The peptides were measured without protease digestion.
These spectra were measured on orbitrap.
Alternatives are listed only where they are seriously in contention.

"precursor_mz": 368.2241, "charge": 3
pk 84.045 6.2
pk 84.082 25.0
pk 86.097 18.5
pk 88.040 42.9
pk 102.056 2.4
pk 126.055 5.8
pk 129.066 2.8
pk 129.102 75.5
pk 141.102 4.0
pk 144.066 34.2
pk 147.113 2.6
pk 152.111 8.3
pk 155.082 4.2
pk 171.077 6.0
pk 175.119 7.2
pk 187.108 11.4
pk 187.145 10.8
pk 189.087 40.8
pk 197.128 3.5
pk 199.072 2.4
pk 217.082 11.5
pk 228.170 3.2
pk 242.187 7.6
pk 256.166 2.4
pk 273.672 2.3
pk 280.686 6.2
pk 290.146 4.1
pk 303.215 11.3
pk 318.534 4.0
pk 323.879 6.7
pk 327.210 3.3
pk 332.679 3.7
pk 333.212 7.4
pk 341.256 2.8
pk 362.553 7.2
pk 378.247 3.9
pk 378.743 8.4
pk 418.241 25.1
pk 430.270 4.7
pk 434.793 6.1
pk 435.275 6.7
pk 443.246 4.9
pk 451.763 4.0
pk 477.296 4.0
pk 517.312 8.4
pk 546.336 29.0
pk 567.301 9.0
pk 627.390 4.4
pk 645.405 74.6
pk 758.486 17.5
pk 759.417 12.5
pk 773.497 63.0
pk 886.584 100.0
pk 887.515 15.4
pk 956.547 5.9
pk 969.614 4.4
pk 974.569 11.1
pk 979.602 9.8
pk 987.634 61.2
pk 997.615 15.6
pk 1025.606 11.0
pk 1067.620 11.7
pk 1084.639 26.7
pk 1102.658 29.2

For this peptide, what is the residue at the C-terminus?
Residue: lysine (K).

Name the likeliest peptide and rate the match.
{"DTLKVKDRK": 0.99}

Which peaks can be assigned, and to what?
147.113 → y(1)
303.215 → y(2)
152.111 → y(2)^2+
418.241 → y(3)
546.336 → y(4)
273.672 → y(4)^2+
645.405 → y(5)
773.497 → y(6)
886.584 → y(7)
987.634 → y(8)
217.082 → b(2)
956.547 → b(8)
129.102 → y(1)-18
627.390 → y(5)-18
378.247 → y(6)-18^2+
378.743 → y(6)-17^2+
434.793 → y(7)-18^2+
969.614 → y(8)-18
199.072 → b(2)-18
88.040 → a(1)
189.087 → a(2)
362.553 → precursor-17^3+
1102.658 → precursor
228.170 → internal-KV
242.187 → internal-LK
341.256 → internal-LKV
84.082 → immonium K-17
86.097 → immonium L/I

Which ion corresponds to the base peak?
What appears at m/z 886.584 is y(7), namely the last 7 residues (LKVKDRK), charge 1+.